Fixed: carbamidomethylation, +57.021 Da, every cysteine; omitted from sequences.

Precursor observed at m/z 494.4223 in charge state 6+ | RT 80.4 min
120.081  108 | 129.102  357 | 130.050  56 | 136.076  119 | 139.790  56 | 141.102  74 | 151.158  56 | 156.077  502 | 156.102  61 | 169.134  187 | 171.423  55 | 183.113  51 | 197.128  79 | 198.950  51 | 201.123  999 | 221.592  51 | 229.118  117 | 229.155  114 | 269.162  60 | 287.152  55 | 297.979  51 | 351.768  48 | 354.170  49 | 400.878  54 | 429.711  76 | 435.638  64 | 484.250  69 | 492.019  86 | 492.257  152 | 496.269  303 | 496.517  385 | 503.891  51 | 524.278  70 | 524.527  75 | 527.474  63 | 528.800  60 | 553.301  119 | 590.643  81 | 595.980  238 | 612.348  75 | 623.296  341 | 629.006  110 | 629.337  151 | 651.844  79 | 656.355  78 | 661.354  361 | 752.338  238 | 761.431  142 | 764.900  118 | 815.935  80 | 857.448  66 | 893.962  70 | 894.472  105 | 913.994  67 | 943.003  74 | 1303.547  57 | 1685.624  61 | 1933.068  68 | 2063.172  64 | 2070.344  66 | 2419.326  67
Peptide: DLFRSTMEPVEKSLRDAKMDKSQIH
Confidence: very likely, 90%
Alternative assignments: none
Modified residues: none
Molecular formula: C126H209N37O41S2
Precursor mass error: +1.8 ppm
Explained intensity: 41%
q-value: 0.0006
Residues whose order the peaks leave open: D1-L2, F3-E8, E11-K12, S13-K18, M19-D20, S22-Q23
Ion assignments:
120.081  108 "Imm-F" | 129.102  357 "unknown" | 130.050  56 "unknown" | 136.076  119 "unknown" | 139.790  56 "unknown" | 141.102  74 "unknown" | 151.158  56 "unknown" | 156.077  502 "y1" | 156.102  61 "unknown" | 169.134  187 "unknown" | 171.423  55 "unknown" | 183.113  51 "unknown" | 197.128  79 "unknown" | 198.950  51 "unknown" | 201.123  999 "a2" | 221.592  51 "unknown" | 229.118  117 "b2" | 229.155  114 "unknown" | 269.162  60 "y2" | 287.152  55 "unknown" | 297.979  51 "unknown" | 351.768  48 "unknown" | 354.170  49 "unknown" | 400.878  54 "unknown" | 429.711  76 "y7++" | 435.638  64 "unknown" | 484.250  69 "y4" | 492.019  86 "unknown" | 492.257  152 "int(FRST)" | 496.269  303 "unknown" | 496.517  385 "unknown" | 503.891  51 "unknown" | 524.278  70 "unknown" | 524.527  75 "unknown" | 527.474  63 "unknown" | 528.800  60 "unknown" | 553.301  119 "unknown" | 590.643  81 "unknown" | 595.980  238 "y15+++" | 612.348  75 "y5" | 623.296  341 "unknown" | 629.006  110 "y16+++" | 629.337  151 "y16+++ iso1" | 651.844  79 "unknown" | 656.355  78 "unknown" | 661.354  361 "y17+++" | 752.338  238 "unknown" | 761.431  142 "unknown" | 764.900  118 "y13++" | 815.935  80 "unknown" | 857.448  66 "unknown" | 893.962  70 "unknown" | 894.472  105 "unknown" | 913.994  67 "unknown" | 943.003  74 "y16++" | 1303.547  57 "unknown" | 1685.624  61 "unknown" | 1933.068  68 "unknown" | 2063.172  64 "unknown" | 2070.344  66 "unknown" | 2419.326  67 "unknown"

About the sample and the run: Sample species: Trichoplusia ni. The sample: strain: High Five cells; material: purified recombinant human UBR4/KCMF1/CALM1 complex with copurified insect proteins; extract: HisTrap affinity and size-exclusion purification. Digest: Asp-N. The spectra come from Orbitrap Exploris 480, and fragmentation was by HCD.